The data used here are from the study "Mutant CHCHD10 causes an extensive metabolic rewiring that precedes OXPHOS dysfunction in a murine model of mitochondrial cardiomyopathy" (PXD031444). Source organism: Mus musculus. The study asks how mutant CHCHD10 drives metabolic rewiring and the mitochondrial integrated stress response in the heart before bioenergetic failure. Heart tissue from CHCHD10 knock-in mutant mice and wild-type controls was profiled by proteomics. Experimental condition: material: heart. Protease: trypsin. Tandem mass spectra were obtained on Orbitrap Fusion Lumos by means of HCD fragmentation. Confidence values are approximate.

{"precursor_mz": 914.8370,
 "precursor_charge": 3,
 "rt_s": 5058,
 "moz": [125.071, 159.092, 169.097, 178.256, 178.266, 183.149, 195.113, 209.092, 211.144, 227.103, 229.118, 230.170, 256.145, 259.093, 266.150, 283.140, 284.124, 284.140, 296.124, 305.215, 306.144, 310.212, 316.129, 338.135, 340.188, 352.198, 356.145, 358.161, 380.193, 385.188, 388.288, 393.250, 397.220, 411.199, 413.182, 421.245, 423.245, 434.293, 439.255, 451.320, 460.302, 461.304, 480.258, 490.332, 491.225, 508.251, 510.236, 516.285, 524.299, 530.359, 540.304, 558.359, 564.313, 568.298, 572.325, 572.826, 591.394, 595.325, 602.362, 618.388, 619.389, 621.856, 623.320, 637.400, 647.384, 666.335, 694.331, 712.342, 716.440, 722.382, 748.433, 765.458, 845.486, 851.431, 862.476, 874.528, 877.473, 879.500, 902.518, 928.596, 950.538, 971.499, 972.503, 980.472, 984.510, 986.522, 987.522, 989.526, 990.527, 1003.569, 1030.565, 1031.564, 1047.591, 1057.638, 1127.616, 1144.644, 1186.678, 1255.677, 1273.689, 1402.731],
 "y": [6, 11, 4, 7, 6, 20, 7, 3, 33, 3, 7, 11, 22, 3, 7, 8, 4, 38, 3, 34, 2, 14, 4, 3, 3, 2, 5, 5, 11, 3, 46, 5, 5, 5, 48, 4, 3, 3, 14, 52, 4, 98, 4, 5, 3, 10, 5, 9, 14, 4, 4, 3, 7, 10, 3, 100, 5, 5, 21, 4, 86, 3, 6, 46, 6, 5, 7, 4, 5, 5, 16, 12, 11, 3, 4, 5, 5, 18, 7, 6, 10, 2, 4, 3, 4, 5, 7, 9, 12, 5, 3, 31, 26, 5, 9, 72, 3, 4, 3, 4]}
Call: WK[+304.2071]PWEPLVEEPPANQWK[+304.2071]
Confidence in the match: 99%
Molecular formula: C119[13C]14H194N26[15N]4O32
Theoretical neutral mass: 2741.4827 Da
Error: +2.4 ppm
Matched intensity: 75%
Cleavages seen: 13 of 16
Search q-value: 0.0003
Order not fixed by the main ion series: W1-K2, P6-V8
Matched peaks: 451.320 [y1 +K[+304.2071]], 637.400 [y2 +W], 765.458 [y3 +Q], 879.500 [y4 +N], 950.538 [y5 +A], 1047.591 [y6 +P], 524.299 [y6++], 1144.644 [y7 +P], 572.826 [y7++], 1273.689 [y8 +E], 1402.731 [y9 +E], 619.389 [b2 +WK[+304.2071]], 716.440 [b3 +P], 902.518 [b4 +W], 1031.564 [b5 +E], 516.285 [b5++], 989.526 [b14++], 434.293 [y1-NH3], 748.433 [y3-NH3], 862.476 [y4-NH3], 1030.565 [y6-NH3], 1127.616 [y7-NH3], 564.313 [y7-NH3++], 1255.677 [y8-H2O], 602.362 [b2-NH3], 591.394 [a2], 874.528 [a4], 1003.569 [a5], 169.097 [int(PA)], 183.149 [int(PL-CO)], 195.113 [int(PP)], 209.092 [int(EP-H2O)], 211.144 [int(PL)], 227.103 [int(EP)], 229.118 [int(VE)], 256.145 [int(PW-CO)], 259.093 [int(EE)], 266.150 [int(PPA)], 283.140 [int(PAN)], 284.140 [int(PW)], 310.212 [int(PLV)], 316.129 [int(WE)], 338.135 [int(EEP-H2O)], 340.188 [int(EPL)], 356.145 [int(EEP)], 358.161 [int(VEE)], 380.193 [int(PPAN)], 411.199 [int(PANQ)], 413.182 [int(PWE)], 439.255 [int(EPLV)], 508.251 [int(PPANQ)], 510.236 [int(PWEP)], 530.359 [int(K[+304.2071]P)], 568.298 [int(PLVEE)], 623.320 [int(PWEPL)], 694.331 [int(PPANQW)], 845.486 [int(K[+304.2071]PWE)], 159.092 [imm(W)], 305.215 [intact tag]